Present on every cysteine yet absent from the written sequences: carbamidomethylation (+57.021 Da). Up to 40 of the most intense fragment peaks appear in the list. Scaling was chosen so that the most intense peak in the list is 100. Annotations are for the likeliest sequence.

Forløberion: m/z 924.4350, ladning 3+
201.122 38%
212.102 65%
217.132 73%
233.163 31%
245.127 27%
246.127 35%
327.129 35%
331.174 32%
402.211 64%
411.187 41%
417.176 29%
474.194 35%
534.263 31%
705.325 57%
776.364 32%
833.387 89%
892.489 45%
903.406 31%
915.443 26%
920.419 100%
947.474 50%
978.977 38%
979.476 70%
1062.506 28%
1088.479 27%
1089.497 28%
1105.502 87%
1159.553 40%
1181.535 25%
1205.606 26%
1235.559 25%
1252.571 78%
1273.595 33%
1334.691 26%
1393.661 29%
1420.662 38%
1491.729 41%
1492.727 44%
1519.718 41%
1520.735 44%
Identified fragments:
534.26,y(4)
705.33,y(6) +GN
776.36,y(7) +A
833.39,y(8) +G
920.42,y(9) +S
1105.50,y(11) +GQ
1252.57,y(12) +F
212.10,b(3) +GGP
947.47,b(9)
1159.55,b(11) +PD
1273.60,b(12) +N
1420.66,b(13) +F
1519.72,b(14) +V
1062.51,b(21)^2+
201.12,y(2)-NH3
402.21,y(3)-H2O
903.41,y(9)-NH3
1088.48,y(11)-NH3
1235.56,y(12)-NH3
1491.73,a(14)
217.13,internal PF-CO
245.13,internal PF
327.13,internal PDN
417.18,internal PFGD
474.19,internal PDNF
1492.73,a(14) 13C
First choice: GGPFGDLFRPDNFVFGQSGAGNNW[+15.9949]AK
Confidence: 70%
Neutral mass: 2770.283 Da

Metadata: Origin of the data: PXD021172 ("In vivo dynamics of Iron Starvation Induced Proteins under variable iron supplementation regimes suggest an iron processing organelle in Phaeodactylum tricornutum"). The sample originates from Phaeodactylum tricornutum. Proteolytic enzyme: trypsin. Recorded on Q Exactive Plus.